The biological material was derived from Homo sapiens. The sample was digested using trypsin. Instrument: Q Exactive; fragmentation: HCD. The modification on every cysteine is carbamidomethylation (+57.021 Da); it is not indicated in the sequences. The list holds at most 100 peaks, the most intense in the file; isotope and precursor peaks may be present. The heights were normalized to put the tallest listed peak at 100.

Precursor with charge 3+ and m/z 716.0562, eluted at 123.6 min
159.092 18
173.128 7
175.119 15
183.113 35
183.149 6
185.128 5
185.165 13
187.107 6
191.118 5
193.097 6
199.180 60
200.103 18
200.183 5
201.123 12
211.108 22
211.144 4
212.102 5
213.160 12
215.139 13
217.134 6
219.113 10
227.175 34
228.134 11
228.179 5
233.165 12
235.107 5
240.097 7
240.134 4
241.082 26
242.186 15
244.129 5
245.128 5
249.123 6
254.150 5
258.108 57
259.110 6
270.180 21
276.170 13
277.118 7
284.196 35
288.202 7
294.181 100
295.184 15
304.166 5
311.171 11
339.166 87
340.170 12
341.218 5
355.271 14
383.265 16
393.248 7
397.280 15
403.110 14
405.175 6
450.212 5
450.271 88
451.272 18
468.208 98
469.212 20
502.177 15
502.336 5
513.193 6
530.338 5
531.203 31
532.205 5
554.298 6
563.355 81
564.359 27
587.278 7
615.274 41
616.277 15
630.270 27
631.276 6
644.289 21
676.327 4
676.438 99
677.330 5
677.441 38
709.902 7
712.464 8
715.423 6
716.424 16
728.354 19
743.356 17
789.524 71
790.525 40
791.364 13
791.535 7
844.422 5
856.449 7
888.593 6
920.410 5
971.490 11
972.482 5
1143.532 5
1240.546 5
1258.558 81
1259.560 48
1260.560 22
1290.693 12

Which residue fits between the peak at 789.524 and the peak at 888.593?
Gap: 99.069 | Match: valine (V) | Residue mass: 99.068

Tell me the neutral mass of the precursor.
Mass (neutral) 2145.147 Da, computed as (m/z − 1.00728) × 3.

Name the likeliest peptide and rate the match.
[Gln->pyro-Glu]-QVQEFLKDGDDVIIIGVFK [99%]

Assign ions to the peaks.
y2 (294.18); y6 (676.44); b4 (468.21); y4 (450.27); b3 (339.17); b11 (1258.56); y5 (563.36); y7 (789.52); internal-II-CO (199.18); internal-QE (258.11); b11 13C (1259.56); b5 (615.27); y7 13C (790.53); y6 13C (677.44); internal-IIG (284.20); a2 (183.11); internal-II (227.18); y5 13C (564.36); b11 13C2 (1260.56); b2 (211.11); internal-IGV (270.18); b4 13C (469.21); b6 (728.35); y4 13C (451.27); internal-IIGV (383.27); internal-LK (242.19); b5 13C (616.28); y2 13C (295.18); internal-IIIG (397.28); internal-DGDD (403.11); y2-H2O (276.17); internal-VI-CO (185.17); b3 13C (340.17); internal-VI (213.16); y12 (1290.69); internal-VQ (228.13); a3 (311.17); b8 (971.49); y7 13C2 (791.54); internal-QE-H2O (240.10); a5 (587.28); y13^2 (709.90); internal-EF (277.12); b7 (856.45); y3 (393.25); b2-H2O (193.10); internal-EF-CO (249.12); y8 (888.59); internal-QEF (405.18); internal-QE 13C (259.11); internal-II-CO 13C (200.18); internal-KD (244.13); b10 (1143.53); internal-II 13C (228.18); internal-GVF (304.17); b11-H2O (1240.55)